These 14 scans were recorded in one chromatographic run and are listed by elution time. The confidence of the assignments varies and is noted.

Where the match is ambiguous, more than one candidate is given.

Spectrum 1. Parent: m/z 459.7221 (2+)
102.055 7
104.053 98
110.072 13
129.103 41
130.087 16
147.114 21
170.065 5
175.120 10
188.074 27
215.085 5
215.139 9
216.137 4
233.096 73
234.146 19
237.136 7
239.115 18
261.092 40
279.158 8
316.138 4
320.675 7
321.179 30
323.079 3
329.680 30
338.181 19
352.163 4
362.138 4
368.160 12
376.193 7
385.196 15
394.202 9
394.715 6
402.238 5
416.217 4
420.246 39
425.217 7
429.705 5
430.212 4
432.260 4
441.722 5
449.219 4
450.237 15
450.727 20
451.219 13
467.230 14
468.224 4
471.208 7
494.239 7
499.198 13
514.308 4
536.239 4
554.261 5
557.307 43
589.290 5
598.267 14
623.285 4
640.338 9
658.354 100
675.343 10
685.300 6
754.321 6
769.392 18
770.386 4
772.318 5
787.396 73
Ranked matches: no reliable match

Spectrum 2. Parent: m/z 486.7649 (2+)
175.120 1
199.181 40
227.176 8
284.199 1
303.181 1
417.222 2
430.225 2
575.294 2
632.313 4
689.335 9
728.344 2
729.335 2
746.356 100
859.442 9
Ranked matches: {"IIWYYSK": "low, 50%"}
Annotated peaks: 199.181 a2, 227.176 b2, 430.225 y6^2, 728.344 y5-H2O, 729.335 y5-NH3, 746.356 y5, 859.442 y6

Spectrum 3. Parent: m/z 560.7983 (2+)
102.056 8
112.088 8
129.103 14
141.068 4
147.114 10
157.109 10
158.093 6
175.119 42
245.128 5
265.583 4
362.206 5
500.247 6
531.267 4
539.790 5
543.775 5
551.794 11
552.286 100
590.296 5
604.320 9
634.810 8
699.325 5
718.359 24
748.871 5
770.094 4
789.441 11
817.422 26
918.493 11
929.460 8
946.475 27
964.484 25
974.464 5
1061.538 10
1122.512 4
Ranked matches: {"RFVSNNVER": "high, 90%"}
Mass error: +3.2 ppm
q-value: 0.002
Protein: ATP-binding protein (SAMN02745219_01082, A0A1M6E0A6)
Location: 840-848
Annotated peaks: 102.056 immonium E, 112.088 immonium R-NH3, 157.109 y1-H2O, 158.093 y1-NH3, 175.119 y1, 500.247 y4-NH3, 551.794 parent-H2O^2, 552.286 parent-NH3^2, 604.320 b5, 718.359 b6, 789.441 a7, 817.422 b7, 929.460 b8-NH3, 946.475 b8, 964.484 y8

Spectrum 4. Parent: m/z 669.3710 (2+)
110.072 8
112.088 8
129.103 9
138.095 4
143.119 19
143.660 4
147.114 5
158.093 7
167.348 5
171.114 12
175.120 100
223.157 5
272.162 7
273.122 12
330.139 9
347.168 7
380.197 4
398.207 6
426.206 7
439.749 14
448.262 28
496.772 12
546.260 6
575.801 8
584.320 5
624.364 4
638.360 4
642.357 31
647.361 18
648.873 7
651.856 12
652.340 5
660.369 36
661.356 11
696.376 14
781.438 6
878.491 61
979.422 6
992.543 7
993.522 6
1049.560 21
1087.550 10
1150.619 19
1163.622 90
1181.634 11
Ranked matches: none found

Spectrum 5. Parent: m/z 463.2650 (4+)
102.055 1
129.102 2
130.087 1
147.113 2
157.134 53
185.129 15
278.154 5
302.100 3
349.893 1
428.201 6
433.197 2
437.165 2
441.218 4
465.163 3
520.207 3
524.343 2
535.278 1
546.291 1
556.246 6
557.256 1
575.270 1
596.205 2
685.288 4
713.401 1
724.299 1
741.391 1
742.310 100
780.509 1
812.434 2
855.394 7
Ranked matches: unknown

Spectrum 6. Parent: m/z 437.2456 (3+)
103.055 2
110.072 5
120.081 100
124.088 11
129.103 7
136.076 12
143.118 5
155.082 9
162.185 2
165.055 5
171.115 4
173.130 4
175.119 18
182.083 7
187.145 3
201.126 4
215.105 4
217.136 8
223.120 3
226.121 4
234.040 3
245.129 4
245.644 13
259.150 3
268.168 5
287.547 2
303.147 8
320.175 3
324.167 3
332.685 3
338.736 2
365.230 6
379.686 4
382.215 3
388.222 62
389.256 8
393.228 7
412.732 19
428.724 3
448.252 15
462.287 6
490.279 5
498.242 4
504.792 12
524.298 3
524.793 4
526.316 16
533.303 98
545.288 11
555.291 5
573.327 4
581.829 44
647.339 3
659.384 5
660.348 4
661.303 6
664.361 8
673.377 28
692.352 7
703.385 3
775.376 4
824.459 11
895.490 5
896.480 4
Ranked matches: unassigned

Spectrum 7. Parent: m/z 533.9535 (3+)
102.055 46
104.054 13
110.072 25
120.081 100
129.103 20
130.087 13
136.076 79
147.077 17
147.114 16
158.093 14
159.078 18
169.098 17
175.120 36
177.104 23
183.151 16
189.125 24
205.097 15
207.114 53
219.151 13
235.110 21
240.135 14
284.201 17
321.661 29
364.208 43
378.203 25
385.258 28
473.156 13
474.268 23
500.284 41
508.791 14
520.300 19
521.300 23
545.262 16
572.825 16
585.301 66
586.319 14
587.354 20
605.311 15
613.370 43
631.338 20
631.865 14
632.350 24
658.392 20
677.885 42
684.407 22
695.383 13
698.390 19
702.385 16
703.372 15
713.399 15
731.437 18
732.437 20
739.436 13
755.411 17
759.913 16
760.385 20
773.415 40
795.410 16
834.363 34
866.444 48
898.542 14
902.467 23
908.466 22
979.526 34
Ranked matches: {"NKLNDLEDALQQAK": "high, 95%"}
Mass error: +7.7 ppm
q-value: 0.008
Protein: Keratin, type II cytoskeletal 1 (KRT1, P04264)
Location: 442-455
Annotated peaks: 102.055 immonium E, 129.103 y1-H2O, 130.087 y1-NH3, 147.114 y1, 378.203 y7-H2O^2, 474.268 y4, 585.301 b5, 587.354 y5, 658.392 y6, 698.390 b6, 755.411 y7-H2O, 773.415 y7, 902.467 y8

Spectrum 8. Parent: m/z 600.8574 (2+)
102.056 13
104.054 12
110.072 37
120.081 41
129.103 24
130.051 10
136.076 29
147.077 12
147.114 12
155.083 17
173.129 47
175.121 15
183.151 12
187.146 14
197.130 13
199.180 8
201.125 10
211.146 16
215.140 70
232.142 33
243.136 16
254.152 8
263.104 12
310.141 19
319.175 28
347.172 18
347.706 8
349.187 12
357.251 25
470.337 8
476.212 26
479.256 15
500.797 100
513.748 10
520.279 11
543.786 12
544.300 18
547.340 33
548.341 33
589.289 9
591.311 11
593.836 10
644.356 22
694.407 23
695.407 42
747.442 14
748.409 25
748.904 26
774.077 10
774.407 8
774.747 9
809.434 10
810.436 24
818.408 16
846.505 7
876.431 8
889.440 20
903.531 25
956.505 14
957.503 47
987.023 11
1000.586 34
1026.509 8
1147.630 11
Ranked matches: {"SIPGVNYLPLK": "very high, 98%"}
Mass error: +7.4 ppm
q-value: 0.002
Protein: Glycolate oxidase iron-sulfur subunit (SAMN02745219_02945, A0A1M6KQL2)
Location: 335-345
Annotated peaks: 129.103 y1-H2O, 136.076 immonium Y, 147.114 y1, 173.129 a2, 201.125 b2, 254.152 internal-PGV, 357.251 y3, 470.337 y4, 500.797 y9^2, 747.442 y6, 846.505 y7, 903.531 y8, 1000.586 y9
Further peaks fit a co-eluting peptide: KGYPISGLDRVPPDVMVFHAGTALEDGR (5+, m/z 600.31): 175.121 y1, 232.142 y2, 347.172 y3, 349.187 b3, 476.212 y4, 818.408 y8, 889.440 y9

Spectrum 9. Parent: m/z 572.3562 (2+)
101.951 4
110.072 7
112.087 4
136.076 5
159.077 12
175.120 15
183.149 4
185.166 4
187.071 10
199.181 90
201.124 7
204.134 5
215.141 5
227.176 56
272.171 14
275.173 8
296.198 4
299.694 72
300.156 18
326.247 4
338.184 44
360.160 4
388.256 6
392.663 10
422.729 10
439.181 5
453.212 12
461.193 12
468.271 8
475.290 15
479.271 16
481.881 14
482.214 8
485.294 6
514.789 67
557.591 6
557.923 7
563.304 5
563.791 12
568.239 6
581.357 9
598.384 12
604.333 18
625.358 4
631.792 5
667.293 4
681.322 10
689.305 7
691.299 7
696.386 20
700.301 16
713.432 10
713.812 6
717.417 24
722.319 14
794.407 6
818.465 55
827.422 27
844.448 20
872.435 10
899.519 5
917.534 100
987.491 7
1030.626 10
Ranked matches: unassigned

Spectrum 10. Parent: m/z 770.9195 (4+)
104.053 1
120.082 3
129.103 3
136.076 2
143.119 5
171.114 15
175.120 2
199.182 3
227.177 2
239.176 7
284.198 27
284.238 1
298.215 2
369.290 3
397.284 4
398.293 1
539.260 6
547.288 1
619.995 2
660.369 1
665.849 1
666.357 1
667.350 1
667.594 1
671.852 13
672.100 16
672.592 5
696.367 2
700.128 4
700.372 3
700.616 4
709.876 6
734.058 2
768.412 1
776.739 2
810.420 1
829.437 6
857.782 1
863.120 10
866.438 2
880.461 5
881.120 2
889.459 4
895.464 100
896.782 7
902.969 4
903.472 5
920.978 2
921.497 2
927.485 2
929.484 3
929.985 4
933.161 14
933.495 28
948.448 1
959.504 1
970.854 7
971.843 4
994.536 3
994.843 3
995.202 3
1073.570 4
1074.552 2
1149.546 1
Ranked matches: {"VAILPTGTELVEPGRELRPGDIIDYNSR": "very high, 98%"}
Mass error: +6.1 ppm
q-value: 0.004
Protein: Molybdopterin molybdenumtransferase (GFC01_00415, A0A6N7ILB3)
Location: 185-212
Annotated peaks: 136.076 immonium Y, 143.119 a2, 171.114 b2, 175.120 y1, 199.182 internal-IL-CO, 227.177 internal-IL, 284.198 b3, 298.215 internal-AIL, 369.290 a4, 397.284 b4, 539.260 y4, 619.995 y16^3, 709.876 y12^2, 776.739 y20^3, 810.420 y21^3, 829.437 y22^3, 863.120 y23^3, 880.461 y7, 895.464 y24^3, 920.978 y16-NH3^2, 929.484 y16^2, 929.985 y16^2 13C, 933.161 y25^3, 933.495 y25^3 13C, 970.854 y26^3, 994.536 y27^3, 1149.546 y10

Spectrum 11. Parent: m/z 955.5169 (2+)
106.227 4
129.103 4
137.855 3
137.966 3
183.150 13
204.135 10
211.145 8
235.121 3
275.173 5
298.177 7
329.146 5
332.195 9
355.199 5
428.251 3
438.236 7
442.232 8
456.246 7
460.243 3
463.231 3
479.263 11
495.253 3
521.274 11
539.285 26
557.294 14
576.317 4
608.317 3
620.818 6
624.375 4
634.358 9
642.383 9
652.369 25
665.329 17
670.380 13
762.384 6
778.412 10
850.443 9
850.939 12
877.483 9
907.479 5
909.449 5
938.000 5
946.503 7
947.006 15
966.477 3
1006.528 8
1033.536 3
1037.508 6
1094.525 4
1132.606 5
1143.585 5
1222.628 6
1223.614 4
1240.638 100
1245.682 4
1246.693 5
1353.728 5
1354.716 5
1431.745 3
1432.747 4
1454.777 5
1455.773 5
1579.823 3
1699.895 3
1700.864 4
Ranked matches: {"KEVAELMHEK[+42.0106]ERLQK": "low, 40%"}
Annotated peaks: 129.103 y1-H2O, 275.173 y2, 428.251 b4, 539.285 b5-H2O, 557.294 b5, 620.818 y9^2, 642.383 a6, 652.369 b6-H2O, 670.380 b6, 946.503 parent-H2O^2, 947.006 parent-NH3^2, 1222.628 y9-H2O, 1223.614 y9-NH3, 1240.638 y9, 1353.728 y10

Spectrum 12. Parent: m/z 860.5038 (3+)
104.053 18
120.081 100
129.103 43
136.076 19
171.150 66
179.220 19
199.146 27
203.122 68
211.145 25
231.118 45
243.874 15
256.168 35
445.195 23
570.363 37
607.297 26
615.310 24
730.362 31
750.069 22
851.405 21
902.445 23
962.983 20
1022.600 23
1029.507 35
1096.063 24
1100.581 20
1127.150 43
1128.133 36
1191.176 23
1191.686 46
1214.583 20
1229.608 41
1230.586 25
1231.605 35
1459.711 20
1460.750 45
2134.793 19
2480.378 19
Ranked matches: not identified

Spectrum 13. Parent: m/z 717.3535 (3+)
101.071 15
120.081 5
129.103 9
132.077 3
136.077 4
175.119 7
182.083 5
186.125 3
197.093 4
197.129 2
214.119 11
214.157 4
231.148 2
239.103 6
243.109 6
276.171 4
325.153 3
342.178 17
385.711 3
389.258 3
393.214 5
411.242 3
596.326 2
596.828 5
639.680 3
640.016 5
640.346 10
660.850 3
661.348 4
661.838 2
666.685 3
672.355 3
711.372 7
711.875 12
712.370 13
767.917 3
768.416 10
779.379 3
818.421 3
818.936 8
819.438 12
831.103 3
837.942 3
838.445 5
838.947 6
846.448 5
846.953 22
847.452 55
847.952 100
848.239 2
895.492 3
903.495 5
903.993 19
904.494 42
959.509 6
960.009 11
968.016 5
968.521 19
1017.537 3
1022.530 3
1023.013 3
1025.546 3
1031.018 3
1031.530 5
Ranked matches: no reliable match

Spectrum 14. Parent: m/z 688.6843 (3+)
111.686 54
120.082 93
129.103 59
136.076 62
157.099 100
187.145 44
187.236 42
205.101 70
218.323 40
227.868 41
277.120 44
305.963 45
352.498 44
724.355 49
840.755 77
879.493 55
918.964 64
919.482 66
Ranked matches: no reliable match

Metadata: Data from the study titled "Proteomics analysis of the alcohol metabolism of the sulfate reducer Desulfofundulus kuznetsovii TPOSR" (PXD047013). Species of origin: Desulfofundulus sp. TPOSR. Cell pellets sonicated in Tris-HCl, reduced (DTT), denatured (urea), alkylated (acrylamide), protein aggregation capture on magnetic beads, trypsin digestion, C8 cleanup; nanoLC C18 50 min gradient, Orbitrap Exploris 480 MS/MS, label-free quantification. Sample conditions: strain: TPOSR (DSM 110707); genome: GCF_011393055.1; material: cells; treatment: lactate (20 mM) as electron donor; time: mid-exponential phase. Enzymatic digestion was performed using trypsin. Fragmentation by HCD; spectra measured on Orbitrap Exploris 480.